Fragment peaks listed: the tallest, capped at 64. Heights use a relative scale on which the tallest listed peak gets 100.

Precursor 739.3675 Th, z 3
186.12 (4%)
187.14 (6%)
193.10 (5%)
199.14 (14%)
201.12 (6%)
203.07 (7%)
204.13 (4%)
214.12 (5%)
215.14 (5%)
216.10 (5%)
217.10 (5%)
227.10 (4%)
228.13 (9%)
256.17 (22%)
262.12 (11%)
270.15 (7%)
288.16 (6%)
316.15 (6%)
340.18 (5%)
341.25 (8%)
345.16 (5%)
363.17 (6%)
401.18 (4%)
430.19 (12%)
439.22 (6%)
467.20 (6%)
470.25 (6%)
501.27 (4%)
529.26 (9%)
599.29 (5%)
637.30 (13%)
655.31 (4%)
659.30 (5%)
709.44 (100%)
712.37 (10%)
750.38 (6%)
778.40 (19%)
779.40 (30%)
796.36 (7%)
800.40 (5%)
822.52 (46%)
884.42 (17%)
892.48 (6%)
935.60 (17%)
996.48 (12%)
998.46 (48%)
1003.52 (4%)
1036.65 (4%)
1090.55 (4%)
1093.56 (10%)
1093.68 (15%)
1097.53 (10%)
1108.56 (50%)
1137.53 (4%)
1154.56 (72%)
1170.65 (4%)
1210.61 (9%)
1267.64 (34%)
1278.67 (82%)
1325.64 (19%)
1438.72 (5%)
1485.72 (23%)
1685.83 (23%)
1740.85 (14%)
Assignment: FNTLTNSIDTLSLHYYEGK
Probability correct: 99%
Theoretical neutral mass: 2215.0797 Da | Matched intensity: 20% | Bond coverage: 10 of 18 | Source protein: Protein CFT1 (CFT1, Q06632) | Organism: Saccharomyces cerevisiae | Neutral mass: 2215.081 Da
Fragment annotation: 186.12 [y2-H2O], 204.13 [y2], 262.12 [b2], 316.15 [y3-NH3], 345.16 [b3-H2O], 363.17 [b3], 659.30 [y5], 779.40 [b14²⁺], 796.36 [y6], 996.48 [y8], 998.46 [b17-NH3²⁺], 1210.61 [y10], 1325.64 [y11], 1438.72 [y12], 1740.85 [y15]

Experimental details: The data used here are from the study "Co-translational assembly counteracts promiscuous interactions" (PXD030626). The sample was taken from Saccharomyces cerevisiae. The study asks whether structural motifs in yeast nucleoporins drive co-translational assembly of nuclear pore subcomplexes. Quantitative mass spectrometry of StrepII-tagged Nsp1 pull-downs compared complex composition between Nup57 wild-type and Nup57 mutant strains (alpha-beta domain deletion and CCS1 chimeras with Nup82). Experimental condition: material: affinity pull-down eluate. Protease: trypsin. Acquisition was done on Orbitrap Fusion Lumos. Fragments with a clear isotope pattern were recalculated as singly charged ions.